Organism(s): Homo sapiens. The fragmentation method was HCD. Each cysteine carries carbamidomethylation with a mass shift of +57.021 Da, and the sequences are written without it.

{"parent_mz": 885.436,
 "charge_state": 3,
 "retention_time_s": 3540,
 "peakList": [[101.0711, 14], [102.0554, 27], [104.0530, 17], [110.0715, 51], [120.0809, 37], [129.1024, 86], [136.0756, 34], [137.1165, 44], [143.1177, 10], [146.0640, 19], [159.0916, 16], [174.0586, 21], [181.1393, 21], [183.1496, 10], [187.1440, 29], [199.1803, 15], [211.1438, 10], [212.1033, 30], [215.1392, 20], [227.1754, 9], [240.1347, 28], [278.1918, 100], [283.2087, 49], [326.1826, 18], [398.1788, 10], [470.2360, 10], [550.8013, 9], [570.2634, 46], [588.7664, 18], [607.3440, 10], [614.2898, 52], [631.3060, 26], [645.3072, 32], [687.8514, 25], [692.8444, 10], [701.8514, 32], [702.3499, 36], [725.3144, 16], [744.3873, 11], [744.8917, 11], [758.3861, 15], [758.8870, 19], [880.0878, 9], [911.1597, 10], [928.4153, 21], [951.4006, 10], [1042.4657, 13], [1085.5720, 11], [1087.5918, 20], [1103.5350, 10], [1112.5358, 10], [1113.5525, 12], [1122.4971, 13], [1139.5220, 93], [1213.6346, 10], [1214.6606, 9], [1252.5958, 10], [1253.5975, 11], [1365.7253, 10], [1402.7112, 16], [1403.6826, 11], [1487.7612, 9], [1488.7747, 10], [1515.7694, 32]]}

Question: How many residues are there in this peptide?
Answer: The peptide has 23 residues.

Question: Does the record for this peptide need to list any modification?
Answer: The answer is yes: acetylation on the N-terminus.

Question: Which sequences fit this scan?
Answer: [+42.0106]-MEKEETTRELLLPNWQGSGSHGL
Match probability: 99%

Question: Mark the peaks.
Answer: y3 = 326.1826, y5 = 470.2360, y7 = 614.2898, y9 = 928.4153, y10 = 1042.4657, y11 = 1139.5220, y11++ = 570.2634, y12 = 1252.5958, y20++ = 1112.5358, b1 = 174.0586, b9++ = 588.7664, b10++ = 645.3072, b11 = 1402.7112, b11++ = 701.8514, b12 = 1515.7694, b12++ = 758.3861, y8-NH3 = 725.3144, y11-NH3 = 1122.4971, y20-H2O++ = 1103.5350, b11-H2O++ = 692.8444, b22-NH3++ = 1253.5975, a1 = 146.0640, int(LP-CO) = 183.1496, int(LL-CO) = 199.1803, int(LP) = 211.1438, int(PN) = 212.1033, int(LL) = 227.1754, immonium Q = 101.0711, immonium E = 102.0554, immonium M = 104.0530, immonium H = 110.0715, immonium W = 159.0916, b11++ iso1 = 702.3499, b12++ iso1 = 758.8870

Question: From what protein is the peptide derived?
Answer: Neuroblast differentiation-associated protein AHNAK (AHNAK, Q09666), residues 1 to 23.

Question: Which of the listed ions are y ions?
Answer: y3, y5, y7, y9, y10, y11, y12 and y20.